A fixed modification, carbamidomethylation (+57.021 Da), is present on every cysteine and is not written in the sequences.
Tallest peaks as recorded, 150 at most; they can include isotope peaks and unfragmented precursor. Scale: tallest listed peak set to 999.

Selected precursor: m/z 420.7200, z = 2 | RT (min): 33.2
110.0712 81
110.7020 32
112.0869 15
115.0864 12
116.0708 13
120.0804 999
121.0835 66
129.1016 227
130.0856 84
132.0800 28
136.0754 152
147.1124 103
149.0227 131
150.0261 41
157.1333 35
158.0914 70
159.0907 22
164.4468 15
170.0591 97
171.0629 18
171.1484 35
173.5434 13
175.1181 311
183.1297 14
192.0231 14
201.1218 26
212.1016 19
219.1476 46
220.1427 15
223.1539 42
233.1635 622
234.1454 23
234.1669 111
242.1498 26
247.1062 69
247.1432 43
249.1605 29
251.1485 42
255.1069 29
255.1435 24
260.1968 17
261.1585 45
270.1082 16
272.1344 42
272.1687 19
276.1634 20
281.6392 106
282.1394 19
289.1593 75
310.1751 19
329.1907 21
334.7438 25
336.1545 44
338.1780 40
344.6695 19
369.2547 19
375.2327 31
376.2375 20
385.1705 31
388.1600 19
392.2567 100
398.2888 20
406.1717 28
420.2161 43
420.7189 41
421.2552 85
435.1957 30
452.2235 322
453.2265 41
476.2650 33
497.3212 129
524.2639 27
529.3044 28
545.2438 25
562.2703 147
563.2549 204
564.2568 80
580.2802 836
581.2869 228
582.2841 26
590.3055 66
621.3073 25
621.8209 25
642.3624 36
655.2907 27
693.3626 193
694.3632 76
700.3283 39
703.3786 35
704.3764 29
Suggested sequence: FIQYNR 70%; alternatively FLQYNR 30%
Neutral mass: 839.425 Da
Peak assignments under the best match: 112.09: immonium R-NH3; 120.08: immonium F; 121.08: immonium F M+1; 136.08: immonium Y; 158.09: y1-NH3; 175.12: y1; 233.16: a2; 234.17: a2 M+1; 242.15: int. IQ; 261.16: b2; 272.13: y2-NH3; 289.16: y2; 406.17: int. QYN; 420.72: precursor^2; 435.20: y3-NH3; 452.22: y3; 453.23: y3 M+1; 562.27: y4-H2O; 563.25: y4-NH3; 564.26: y4-NH3 M+1; 580.28: y4; 581.29: y4 M+1; 693.36: y5; 694.36: y5 M+1

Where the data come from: Origin (species): Homo sapiens. The proteins had been digested by trypsin. The technique used to fragment the peptides was HCD.